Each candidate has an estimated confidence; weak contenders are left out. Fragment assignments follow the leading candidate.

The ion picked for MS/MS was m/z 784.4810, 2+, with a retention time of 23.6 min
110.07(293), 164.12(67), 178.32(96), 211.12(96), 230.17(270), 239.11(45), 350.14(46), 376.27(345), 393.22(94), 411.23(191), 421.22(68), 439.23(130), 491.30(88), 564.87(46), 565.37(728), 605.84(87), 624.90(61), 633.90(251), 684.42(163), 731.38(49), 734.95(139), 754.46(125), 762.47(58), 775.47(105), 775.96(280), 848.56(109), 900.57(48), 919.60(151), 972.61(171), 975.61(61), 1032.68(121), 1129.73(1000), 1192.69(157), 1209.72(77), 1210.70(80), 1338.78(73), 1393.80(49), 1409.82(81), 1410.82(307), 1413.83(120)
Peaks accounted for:
- Imm-H, 110.07
- TH-CO internal, 211.12
- cleaved tag, 230.17
- TH internal, 239.11
- y1, 376.27
- a4, 411.23
- b4-H2O, 421.22
- b4, 439.23
- y2, 491.30
- y6(2+), 565.37
- y7-H2O(2+), 624.90
- y7(2+), 633.90
- y8(2+), 684.42
- y9(2+), 734.95
- PLAK(tmt)D internal, 754.46
- parent-H2O(2+), 775.47
- y3, 848.56
- y4, 919.60
- y5, 1032.68
- y6, 1129.73
- b9, 1192.69
Rank 1: VTTHPLAK(tmt)DK(tmt), 99%
PTMs: a TMT 6/10/11-plex tag on K8 and a TMT 6/10/11-plex tag on K10
Formula: C65[13C]8H124N16[15N]2O19
Theoretical neutral mass: 1566.9499 Da
Precursor error: -1.6 ppm
Matched intensity: 71%
Backbone bonds with an ion: 9 of 9
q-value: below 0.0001
Source protein: Parkinson disease protein 7 (PARK7, Q99497)
Species: Homo sapiens
Residues whose order the peaks leave open: none

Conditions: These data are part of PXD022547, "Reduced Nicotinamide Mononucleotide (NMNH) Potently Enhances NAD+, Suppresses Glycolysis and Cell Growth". The sample was taken from Homo sapiens. The sample: material: cultured cells. The protease here was trypsin. How were the spectra acquired? On Orbitrap Fusion Lumos, using HCD.